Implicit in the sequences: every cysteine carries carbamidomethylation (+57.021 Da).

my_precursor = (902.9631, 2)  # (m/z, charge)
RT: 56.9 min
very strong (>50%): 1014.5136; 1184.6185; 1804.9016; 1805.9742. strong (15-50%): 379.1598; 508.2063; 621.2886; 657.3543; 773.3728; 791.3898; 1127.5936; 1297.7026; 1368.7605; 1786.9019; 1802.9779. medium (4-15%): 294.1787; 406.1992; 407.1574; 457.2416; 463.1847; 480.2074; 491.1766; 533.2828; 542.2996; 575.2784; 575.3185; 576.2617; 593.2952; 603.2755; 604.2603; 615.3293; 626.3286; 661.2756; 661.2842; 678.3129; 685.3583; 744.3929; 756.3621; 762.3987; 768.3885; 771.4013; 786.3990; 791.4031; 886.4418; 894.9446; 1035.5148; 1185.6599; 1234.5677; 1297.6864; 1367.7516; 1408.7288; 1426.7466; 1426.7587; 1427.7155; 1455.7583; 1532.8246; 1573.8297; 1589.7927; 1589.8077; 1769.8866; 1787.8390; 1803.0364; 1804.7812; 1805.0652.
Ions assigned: 294.1787 (y(2)); 379.1598 (b(3)); 406.1992 (int. YEL); 407.1574 (int. NYE); 457.2416 (y(3)); 480.2074 (a(4)); 491.1766 (b(4)-NH3); 508.2063 (b(4)); 593.2952 (a(5)); 603.2755 (b(5)-H2O); 604.2603 (b(5)-NH3); 621.2886 (b(5)); 657.3543 (y(5)); 661.2842 (b(6)-NH3); 678.3129 (b(6)); 768.3885 (y(6)-H2O); 773.3728 (b(7)-H2O); 786.3990 (y(6)); 791.3898 (b(7)); 1014.5136 (y(8)); 1127.5936 (y(9)); 1184.6185 (y(10)); 1297.7026 (y(11)); 1408.7288 (y(12)-H2O); 1426.7466 (y(12)); 1589.8077 (y(13)); 1804.9016 (prec)
Plausible peptides: {"TNYELGLLDESLYFK": "high, 99%"}
Molecular formula: C84H125N17O27
Error: +10.3 ppm
Bond coverage: 10 of 14
From protein: Aspartate ammonia-lyase (aspA, A0A3M7L7V0)
Residues: 60-74
Taxon: Chryseobacterium nematophagum
Observed mass: 1803.912 Da

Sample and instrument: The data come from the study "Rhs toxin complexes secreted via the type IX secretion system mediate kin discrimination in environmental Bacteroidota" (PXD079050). The material is from Chryseobacterium nematophagum. Conditions of this sample: material: culture supernatant (secreted proteins); time: overnight culture; extract: TCA precipitation. Protein digestion was performed with trypsin. Measured on timsTOF HT.